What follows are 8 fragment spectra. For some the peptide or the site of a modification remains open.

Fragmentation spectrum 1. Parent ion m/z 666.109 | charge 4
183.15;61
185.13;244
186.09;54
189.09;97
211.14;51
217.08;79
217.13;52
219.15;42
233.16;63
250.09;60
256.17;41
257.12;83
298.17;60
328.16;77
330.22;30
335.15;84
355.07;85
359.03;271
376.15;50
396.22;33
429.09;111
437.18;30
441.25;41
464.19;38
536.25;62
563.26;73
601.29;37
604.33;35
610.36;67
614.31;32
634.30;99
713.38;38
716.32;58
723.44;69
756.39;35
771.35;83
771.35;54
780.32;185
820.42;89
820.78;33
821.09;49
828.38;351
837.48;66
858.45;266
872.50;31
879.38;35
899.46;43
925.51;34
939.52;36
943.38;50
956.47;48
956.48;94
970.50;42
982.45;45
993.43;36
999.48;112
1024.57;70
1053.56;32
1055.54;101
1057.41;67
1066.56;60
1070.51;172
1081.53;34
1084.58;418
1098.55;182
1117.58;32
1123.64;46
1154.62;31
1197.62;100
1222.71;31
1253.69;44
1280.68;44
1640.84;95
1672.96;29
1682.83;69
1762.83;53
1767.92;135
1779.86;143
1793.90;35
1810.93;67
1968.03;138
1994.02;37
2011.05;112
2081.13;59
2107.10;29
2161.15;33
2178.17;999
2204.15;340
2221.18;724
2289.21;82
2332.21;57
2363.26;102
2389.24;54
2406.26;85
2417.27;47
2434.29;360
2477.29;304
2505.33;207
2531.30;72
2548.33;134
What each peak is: nothing assigned
Suggested sequence: unknown

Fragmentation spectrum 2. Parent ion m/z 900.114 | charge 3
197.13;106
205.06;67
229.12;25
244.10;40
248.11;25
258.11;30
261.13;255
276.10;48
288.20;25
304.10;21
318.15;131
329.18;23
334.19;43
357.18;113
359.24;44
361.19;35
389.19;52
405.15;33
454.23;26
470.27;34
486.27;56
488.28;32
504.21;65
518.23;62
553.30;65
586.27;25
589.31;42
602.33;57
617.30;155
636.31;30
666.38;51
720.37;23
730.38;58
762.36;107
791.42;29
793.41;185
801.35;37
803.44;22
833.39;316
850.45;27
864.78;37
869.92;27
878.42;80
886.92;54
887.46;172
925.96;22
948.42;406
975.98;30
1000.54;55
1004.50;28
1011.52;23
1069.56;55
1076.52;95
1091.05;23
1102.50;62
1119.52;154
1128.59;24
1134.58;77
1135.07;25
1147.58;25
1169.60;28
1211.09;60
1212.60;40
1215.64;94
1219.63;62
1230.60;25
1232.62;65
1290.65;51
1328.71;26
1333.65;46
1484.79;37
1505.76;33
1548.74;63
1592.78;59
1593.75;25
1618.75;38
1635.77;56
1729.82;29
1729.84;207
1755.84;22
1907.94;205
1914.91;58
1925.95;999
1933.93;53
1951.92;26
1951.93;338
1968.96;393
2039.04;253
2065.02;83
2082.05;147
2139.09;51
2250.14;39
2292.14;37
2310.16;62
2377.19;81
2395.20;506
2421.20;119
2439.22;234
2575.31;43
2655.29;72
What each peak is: 288.20 = y2; 359.24 = y3; 488.28 = y4; 602.33 = y5; 762.36 = y6; 833.39 = y7; 948.42 = y8; 1119.52 = y9; 1232.62 = y10; 1333.65 = y11; 1548.74 = y14; 1635.77 = y15; 886.92 = y16^2; 1968.96 = y18; 2082.05 = y19; 1091.05 = y20^2; 2310.16 = y21; 261.13 = b2; 318.15 = b3; 389.19 = b4; 518.23 = b5; 617.30 = b6; 730.38 = b7; 1102.50 = y9-NH3; 1618.75 = y15-NH3; 878.42 = y16-NH3^2; 1951.93 = y18-NH3; 975.98 = y18-H2O^2; 2065.02 = y19-NH3; 2292.14 = y21-H2O; 2421.20 = y23-NH3; 1211.09 = y23-NH3^2; 197.13 = b2-CH4SO; 454.23 = b5-CH4SO; 553.30 = b6-CH4SO; 666.38 = b7-CH4SO; 361.19 = a4; 589.31 = a6; 205.06 = M[+15.9949]G internal; 229.12 = EV internal; 258.11 = GAE internal; 276.10 = M[+15.9949]GA internal; 334.19 = PVH internal; 357.18 = GAEV internal; 405.15 = M[+15.9949]GAE internal
Suggested sequence: LM[+15.9949]GAEVIPVHSGSATLK[+43.0058]DAC[+57.0215]NEALR, 0.90
Mods: oxidation on M2, carbamylation on K17 and carbamidomethylation on C20
Calculated monoisotopic mass: 2697.3214 Da

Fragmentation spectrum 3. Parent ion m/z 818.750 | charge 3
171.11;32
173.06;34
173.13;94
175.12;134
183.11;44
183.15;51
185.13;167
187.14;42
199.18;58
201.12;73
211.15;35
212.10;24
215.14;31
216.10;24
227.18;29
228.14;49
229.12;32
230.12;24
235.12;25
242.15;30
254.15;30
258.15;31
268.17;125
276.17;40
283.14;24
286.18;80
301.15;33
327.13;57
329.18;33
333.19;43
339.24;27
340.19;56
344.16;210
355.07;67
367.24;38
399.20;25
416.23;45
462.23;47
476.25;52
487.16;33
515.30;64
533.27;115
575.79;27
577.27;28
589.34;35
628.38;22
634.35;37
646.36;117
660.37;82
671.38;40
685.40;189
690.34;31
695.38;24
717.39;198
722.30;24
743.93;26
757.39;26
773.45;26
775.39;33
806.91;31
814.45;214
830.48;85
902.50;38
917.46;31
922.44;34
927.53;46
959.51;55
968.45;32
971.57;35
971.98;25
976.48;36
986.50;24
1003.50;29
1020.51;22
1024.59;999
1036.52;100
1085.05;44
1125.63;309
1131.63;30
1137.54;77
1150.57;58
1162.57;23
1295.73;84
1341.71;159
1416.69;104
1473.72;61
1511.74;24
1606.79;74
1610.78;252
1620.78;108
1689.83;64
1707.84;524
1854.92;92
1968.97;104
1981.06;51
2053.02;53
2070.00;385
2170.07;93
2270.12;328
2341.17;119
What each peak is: 175.12 = y1; 276.17 = y2; 462.23 = y3; 533.27 = y4; 646.36 = y5; 717.39 = y6; 830.48 = y7; 959.51 = y8; 1416.69 = y12; 1473.72 = y13; 1610.78 = y14; 1707.84 = y15; 1854.92 = y16; 1968.97 = y17; 2070.00 = y18; 1085.05 = y19^2; 2270.12 = y20; 2341.17 = y21; 185.13 = b2; 286.18 = b3; 1689.83 = y15-H2O; 976.48 = y17-NH3^2; 1162.57 = y21-NH3^2; 268.17 = b3-H2O; 367.24 = b4-H2O
Suggested sequence: IATVTNFPHGNDDIEIALAE[+57.0215]TR, 0.70

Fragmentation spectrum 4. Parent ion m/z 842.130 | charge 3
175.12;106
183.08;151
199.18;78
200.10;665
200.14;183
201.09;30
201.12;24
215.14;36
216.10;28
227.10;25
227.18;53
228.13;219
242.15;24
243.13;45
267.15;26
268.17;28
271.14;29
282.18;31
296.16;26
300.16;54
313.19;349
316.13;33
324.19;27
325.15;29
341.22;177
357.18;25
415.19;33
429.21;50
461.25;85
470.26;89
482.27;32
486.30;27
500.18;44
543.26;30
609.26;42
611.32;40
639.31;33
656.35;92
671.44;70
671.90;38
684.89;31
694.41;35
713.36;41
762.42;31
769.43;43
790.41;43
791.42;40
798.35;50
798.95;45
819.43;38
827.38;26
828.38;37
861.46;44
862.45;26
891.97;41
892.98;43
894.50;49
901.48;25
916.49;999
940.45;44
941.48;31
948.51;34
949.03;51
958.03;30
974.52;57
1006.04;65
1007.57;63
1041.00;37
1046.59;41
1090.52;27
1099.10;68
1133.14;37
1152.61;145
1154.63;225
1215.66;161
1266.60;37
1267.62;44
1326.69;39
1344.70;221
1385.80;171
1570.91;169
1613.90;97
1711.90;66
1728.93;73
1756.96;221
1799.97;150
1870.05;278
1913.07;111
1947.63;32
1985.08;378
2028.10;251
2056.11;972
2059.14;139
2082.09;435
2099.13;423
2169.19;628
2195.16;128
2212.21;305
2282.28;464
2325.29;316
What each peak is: 175.12 = y1; 671.44 = y5; 1385.80 = y11; 1613.90 = y13; 1728.93 = y14; 1799.97 = y15; 1913.07 = y16; 2028.10 = y17; 2099.13 = y18; 2212.21 = y19; 2325.29 = y20; 200.10 = b2; 313.19 = b3; 769.43 = y6-NH3; 941.48 = y7-NH3; 684.89 = y11-NH3^2; 798.95 = y13-NH3^2; 1711.90 = y14-NH3; 891.97 = y15-NH3^2; 948.51 = y16-NH3^2; 1006.04 = y17-NH3^2; 2082.09 = y18-NH3; 2195.16 = y19-NH3; 1154.63 = y20-NH3^2; 183.08 = b2-NH3; 296.16 = b3-NH3; 861.46 = b16-NH3^2; 300.16 = LAD internal; 341.22 = LLN internal; 415.19 = DLAD internal
Suggested sequence: AQLLADLADLDVLSKD[+57.0215]DLLNRR, 0.40; else AQLLADLADLDVLSK[+57.0215]DDLLNRR, 0.20; else AQLLADLADLDVLSKDD[+57.0215]LLNRR, 0.10
Too few site-determining ions to place the modification firmly.

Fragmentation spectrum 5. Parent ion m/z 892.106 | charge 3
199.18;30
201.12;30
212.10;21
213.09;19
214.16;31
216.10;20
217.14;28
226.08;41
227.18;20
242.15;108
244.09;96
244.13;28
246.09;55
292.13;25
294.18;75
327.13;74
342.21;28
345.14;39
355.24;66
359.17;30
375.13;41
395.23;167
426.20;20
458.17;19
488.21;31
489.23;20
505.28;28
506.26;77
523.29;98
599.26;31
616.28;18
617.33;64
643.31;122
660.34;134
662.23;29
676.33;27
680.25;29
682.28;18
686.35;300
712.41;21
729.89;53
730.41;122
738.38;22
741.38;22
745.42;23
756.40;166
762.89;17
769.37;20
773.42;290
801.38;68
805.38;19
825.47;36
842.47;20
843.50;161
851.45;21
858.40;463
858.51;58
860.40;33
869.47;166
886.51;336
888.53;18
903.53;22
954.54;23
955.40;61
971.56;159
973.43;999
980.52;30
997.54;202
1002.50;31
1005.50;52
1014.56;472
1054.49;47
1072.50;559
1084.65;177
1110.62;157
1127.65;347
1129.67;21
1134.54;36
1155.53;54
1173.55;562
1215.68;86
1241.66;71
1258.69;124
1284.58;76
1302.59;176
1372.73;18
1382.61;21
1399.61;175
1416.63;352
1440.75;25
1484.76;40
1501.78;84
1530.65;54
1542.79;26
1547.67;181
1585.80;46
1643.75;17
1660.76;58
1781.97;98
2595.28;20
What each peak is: 294.18 = y2; 395.23 = y3; 523.29 = y4; 686.35 = y5; 801.38 = y6; 858.40 = y7; 973.43 = y8; 1072.50 = y9; 1173.55 = y10; 1302.59 = y11; 1416.63 = y12; 1547.67 = y13; 1660.76 = y14; 244.13 = b2; 489.23 = b5; 660.34 = b6; 773.42 = b7; 886.51 = b8; 1014.56 = b9; 1127.65 = b10; 1258.69 = b11; 1372.73 = b12; 1501.78 = b13; 851.45 = b15^2; 505.28 = y4-H2O; 506.26 = y4-NH3; 1054.49 = y9-H2O; 1155.53 = y10-H2O; 1284.58 = y11-H2O; 1399.61 = y12-NH3; 1530.65 = y13-NH3; 643.31 = b6-NH3; 756.40 = b7-NH3; 869.47 = b8-NH3; 997.54 = b9-NH3; 1110.62 = b10-NH3; 1241.66 = b11-NH3; 1484.76 = b13-NH3; 1585.80 = b14-NH3; 745.42 = a7; 858.51 = a8; 199.18 = LI-CO internal; 201.12 = TV internal; 214.16 = IQ-CO internal; 216.10 = NE-CO internal; 226.08 = NE-H2O internal; 227.18 = LI internal; 242.15 = IQ internal; 244.09 = NE internal; 246.09 = MN internal; 292.13 = YQ internal; 327.13 = NET-H2O internal; 345.14 = NET internal; 355.24 = LIQ internal; 359.17 = LMN internal; 375.13 = MNE internal
Suggested sequence: KDTSGK[+43.0058]LIQLMNETVDGDYQTFK, 0.90
Mods: carbamylation on K6
Calculated monoisotopic mass: 2673.2956 Da
Protein match: Pyruvate dehydrogenase E1 component (aceE, A0A330GE00)

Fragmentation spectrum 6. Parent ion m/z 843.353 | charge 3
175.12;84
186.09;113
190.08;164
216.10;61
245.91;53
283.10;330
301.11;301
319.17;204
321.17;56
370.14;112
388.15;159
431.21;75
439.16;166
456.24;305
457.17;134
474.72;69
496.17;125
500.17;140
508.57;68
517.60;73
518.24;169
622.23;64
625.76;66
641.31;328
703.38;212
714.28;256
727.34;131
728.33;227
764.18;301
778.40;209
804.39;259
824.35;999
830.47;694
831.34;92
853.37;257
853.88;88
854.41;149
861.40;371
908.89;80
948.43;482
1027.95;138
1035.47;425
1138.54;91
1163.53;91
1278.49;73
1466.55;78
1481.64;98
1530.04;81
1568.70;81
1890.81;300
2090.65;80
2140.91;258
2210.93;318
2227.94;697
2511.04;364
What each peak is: 175.12 = y1; 319.17 = y3; 456.24 = y4; 641.31 = y6; 321.17 = y6^2; 861.40 = y8; 431.21 = y8^2; 948.43 = y9; 474.72 = y9^2; 1035.47 = y10; 518.24 = y10^2; 1163.53 = y11; 1481.64 = y15; 1568.70 = y16; 853.37 = y17^2; 1890.81 = y19; 2140.91 = y21; 2227.94 = y22; 301.11 = b3; 388.15 = b4; 1278.49 = b13; 908.89 = y18-NH3^2; 2210.93 = y22-NH3; 283.10 = b3-H2O; 370.14 = b4-H2O; 457.17 = b5-H2O; 186.09 = GQ internal; 216.10 = QS internal
Suggested sequence: [+27.9949]-SGQSSYGQHSSGSSQSSGYGQHGSR, 0.80; else S[+27.9949]GQSSYGQHSSGSSQSSGYGQHGSR, 0.05
Too few site-determining ions to place the modification firmly.
Protein match: Filaggrin-2 (FLG2, Q5D862)

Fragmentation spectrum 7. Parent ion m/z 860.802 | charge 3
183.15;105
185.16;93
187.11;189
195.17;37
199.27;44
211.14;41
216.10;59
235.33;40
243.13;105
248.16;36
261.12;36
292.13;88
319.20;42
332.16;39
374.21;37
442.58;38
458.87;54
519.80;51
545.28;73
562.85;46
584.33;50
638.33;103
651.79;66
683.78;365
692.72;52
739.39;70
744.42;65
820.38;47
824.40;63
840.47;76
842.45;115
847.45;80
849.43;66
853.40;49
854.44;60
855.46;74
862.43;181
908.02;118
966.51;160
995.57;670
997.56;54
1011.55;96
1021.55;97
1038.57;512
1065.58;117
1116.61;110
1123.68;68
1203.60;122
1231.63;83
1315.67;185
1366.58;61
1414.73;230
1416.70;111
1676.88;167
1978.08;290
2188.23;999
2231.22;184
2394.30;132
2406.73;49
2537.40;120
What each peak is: 248.16 = y2; 319.20 = y3; 584.33 = y6; 842.45 = y8; 1038.57 = y10; 519.80 = y10^2; 2231.22 = y20; 744.42 = y20^3; 2394.30 = y21; 187.11 = b2; 1315.67 = b11; 1414.73 = b12; 1021.55 = y10-NH3; 332.16 = b3-H2O; 374.21 = YPI internal
Suggested sequence: VSYPIYHIDNIVKPVSK[+43.0058]AGHATK, 0.40

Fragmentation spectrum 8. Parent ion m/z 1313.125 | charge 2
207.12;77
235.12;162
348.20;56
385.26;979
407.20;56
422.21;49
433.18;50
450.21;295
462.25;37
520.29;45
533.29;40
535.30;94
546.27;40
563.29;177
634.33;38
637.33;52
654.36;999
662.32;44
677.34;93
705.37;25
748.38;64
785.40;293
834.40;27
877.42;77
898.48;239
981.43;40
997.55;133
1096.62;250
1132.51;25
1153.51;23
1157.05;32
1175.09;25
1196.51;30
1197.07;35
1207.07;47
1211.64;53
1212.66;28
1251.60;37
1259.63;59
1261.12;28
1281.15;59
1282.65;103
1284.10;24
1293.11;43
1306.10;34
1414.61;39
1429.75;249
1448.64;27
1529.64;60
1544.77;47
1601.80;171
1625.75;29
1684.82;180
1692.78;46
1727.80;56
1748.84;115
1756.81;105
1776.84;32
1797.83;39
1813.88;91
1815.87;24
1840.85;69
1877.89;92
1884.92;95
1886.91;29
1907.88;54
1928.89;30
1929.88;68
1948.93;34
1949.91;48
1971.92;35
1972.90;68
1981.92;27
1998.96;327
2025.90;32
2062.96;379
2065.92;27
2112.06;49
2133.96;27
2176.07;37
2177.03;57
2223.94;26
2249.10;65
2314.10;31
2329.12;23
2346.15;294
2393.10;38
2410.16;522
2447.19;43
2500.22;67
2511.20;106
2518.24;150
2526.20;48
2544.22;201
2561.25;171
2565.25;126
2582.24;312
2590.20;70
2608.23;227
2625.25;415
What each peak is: 385.26 = y3; 654.36 = y6; 785.40 = y7; 898.48 = y8; 997.55 = y9; 1096.62 = y10; 1211.64 = y11; 1429.75 = y13; 1601.80 = y15; 1748.84 = y16; 1877.89 = y17; 1948.93 = y18; 2062.96 = y19; 1157.05 = y21^2; 2410.16 = y22; 2511.20 = y23; 450.21 = b4; 563.29 = b5; 677.34 = b6; 748.38 = b7; 877.42 = b8; 1196.51 = b11; 1414.61 = b13; 1529.64 = b14; 1840.85 = b17; 637.33 = y6-NH3; 1813.88 = y17-CH4SO; 1884.92 = y18-CH4SO; 1998.96 = y19-CH4SO; 2112.06 = y20-CH4SO; 2249.10 = y21-CH4SO; 2346.15 = y22-CH4SO; 1197.07 = y22-NH3^2; 1132.51 = b11-CH4SO; 422.21 = a4; 535.30 = a5; 2625.25 = precursor; 207.12 = PH-CO internal; 235.12 = PH internal; 348.20 = PHI internal; 462.25 = PHIN internal; 533.29 = PHINA internal; 662.32 = PHINAE internal
Suggested sequence: [+43.0058]-ATPHINAEM[+15.9949]GDFADVVLMPGDPLR, 0.85
Mods: carbamylation on the N-terminus and oxidation on M9
Calculated monoisotopic mass: 2624.2363 Da

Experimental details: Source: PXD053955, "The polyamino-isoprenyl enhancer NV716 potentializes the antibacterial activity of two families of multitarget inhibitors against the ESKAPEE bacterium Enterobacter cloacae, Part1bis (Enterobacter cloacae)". Taxonomy: Enterobacter cloacae. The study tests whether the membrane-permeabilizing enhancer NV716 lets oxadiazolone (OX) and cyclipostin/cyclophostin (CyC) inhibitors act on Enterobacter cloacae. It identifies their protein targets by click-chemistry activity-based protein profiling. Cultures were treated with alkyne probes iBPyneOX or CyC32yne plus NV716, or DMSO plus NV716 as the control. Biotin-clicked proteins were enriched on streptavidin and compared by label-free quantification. Proteolysis: trypsin. Recorded on Q Exactive Plus. Charge deconvolution was applied to those fragments whose charge was readable.